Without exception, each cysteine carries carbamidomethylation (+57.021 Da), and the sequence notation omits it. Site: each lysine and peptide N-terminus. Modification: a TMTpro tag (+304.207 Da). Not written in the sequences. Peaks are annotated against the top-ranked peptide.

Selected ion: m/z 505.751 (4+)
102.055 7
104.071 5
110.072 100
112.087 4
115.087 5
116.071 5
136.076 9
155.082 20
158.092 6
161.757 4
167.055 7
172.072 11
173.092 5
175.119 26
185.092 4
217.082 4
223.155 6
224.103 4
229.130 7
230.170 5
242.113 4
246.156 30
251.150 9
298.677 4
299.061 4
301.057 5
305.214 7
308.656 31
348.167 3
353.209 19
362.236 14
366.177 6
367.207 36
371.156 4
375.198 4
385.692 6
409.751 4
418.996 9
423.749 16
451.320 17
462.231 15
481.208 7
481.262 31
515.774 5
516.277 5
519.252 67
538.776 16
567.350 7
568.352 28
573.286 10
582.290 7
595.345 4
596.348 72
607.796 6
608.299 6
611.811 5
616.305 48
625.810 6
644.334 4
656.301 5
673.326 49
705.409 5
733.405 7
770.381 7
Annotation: [(175.119, "y1"), (246.156, "y2"), (375.198, "y3"), (462.231, "y4"), (519.252, "y5"), (616.305, "y6"), (308.656, "y6^2+"), (673.326, "y7"), (770.381, "y8"), (385.692, "y8^2+"), (362.236, "b1"), (596.348, "b3"), (298.677, "b3^2+"), (733.405, "b4"), (367.207, "b4^2+"), (423.749, "b5^2+"), (481.262, "b6^2+"), (538.776, "b7^2+"), (582.290, "b8^2+"), (625.810, "b9^2+"), (158.092, "y1-NH3"), (229.130, "y2-NH3"), (656.301, "y7-NH3"), (573.286, "b8-H2O^2+"), (568.352, "a3"), (705.409, "a4"), (155.082, "int. PG"), (185.092, "int. SP"), (217.082, "int. SE"), (223.155, "int. HL-CO"), (224.103, "int. SPG-H2O"), (242.113, "int. SPG"), (251.150, "int. HL"), (366.177, "int. HLD"), (371.156, "int. PGSE"), (481.208, "int. HLDN[Deamidated]"), (102.055, "immonium E"), (110.072, "immonium H"), (112.087, "immonium R-NH3"), (305.214, "intact tag")]
Rank 1: GPHHLDN[Deamidated]SSPGPGSEAR, 0.99
Formula: C78[13C]7H131N25[15N]2O30
Monoisotopic mass: 2018.9731 Da
Bonds covered: 15 of 16
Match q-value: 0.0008

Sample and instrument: The sample under study is from Homo sapiens. Recorded for this sample: strain: PC3; fraction: 18. The proteins had been digested by trypsin. Tandem mass spectra were obtained on Q Exactive by means of HCD fragmentation.